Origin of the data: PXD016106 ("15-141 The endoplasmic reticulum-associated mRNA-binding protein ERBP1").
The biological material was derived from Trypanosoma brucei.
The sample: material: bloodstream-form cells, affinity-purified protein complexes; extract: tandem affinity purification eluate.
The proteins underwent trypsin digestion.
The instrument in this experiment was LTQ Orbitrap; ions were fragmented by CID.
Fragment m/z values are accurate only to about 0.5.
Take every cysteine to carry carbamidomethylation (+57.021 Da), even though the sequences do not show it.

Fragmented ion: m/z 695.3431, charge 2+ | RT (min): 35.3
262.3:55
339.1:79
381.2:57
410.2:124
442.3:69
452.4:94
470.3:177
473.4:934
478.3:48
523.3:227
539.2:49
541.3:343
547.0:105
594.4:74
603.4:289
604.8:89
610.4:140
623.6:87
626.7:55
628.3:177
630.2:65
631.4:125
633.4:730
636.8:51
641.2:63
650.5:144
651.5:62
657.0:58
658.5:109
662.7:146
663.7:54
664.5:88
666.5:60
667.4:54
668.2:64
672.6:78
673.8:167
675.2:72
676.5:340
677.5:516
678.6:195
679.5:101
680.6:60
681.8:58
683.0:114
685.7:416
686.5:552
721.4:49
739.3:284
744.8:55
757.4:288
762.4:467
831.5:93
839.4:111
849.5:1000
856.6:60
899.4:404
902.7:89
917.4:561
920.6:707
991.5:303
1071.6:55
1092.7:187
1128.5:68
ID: LALTAASECPGGSR (prob. 99%)
Mods: only the fixed ones
Chemical formula: C56H96N18O21S
Monoisotopic mass: 1388.6718 Da
Mass error: -0.1 ppm
Intensity explained: 61%
Bonds covered: 10 of 13
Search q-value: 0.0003
Protein: ATP-dependent DEAD/H RNA helicase, putative (Tb03.48O8.220, Q582X2)
Location: 223-236
Organism: Trypanosoma brucei
Neutral mass: 1388.672 Da
Stretches of unproven order: L1-A2, P10-G11, S13-R14
Fragment ions:
262.3:55 [y2]
339.1:79 [n/a]
381.2:57 [n/a]
410.2:124 [n/a]
442.3:69 [a5]
452.4:94 [b5-18]
470.3:177 [b5]
473.4:934 [y5]
478.3:48 [n/a]
523.3:227 [b6-18]
539.2:49 [n/a]
541.3:343 [b6]
547.0:105 [y11(2+)]
594.4:74 [n/a]
603.4:289 [y12(2+)]
604.8:89 [n/a]
610.4:140 [b7-18]
623.6:87 [n/a]
626.7:55 [n/a]
628.3:177 [b7]
630.2:65 [n/a]
631.4:125 [n/a]
633.4:730 [y6]
636.8:51 [n/a]
641.2:63 [n/a]
650.5:144 [n/a]
651.5:62 [n/a]
657.0:58 [n/a]
658.5:109 [n/a]
662.7:146 [n/a]
663.7:54 [n/a]
664.5:88 [n/a]
666.5:60 [n/a]
667.4:54 [n/a]
668.2:64 [n/a]
672.6:78 [n/a]
673.8:167 [n/a]
675.2:72 [n/a]
676.5:340 [n/a]
677.5:516 [n/a]
678.6:195 [n/a]
679.5:101 [n/a]
680.6:60 [n/a]
681.8:58 [n/a]
683.0:114 [n/a]
685.7:416 [n/a]
686.5:552 [p-18(2+)]
721.4:49 [n/a]
739.3:284 [n/a]
744.8:55 [n/a]
757.4:288 [b8]
762.4:467 [y7]
831.5:93 [y8-18]
839.4:111 [n/a]
849.5:1000 [y8]
856.6:60 [n/a]
899.4:404 [n/a]
902.7:89 [n/a]
917.4:561 [b9]
920.6:707 [y9]
991.5:303 [y10]
1071.6:55 [b11]
1092.7:187 [y11]
1128.5:68 [b12]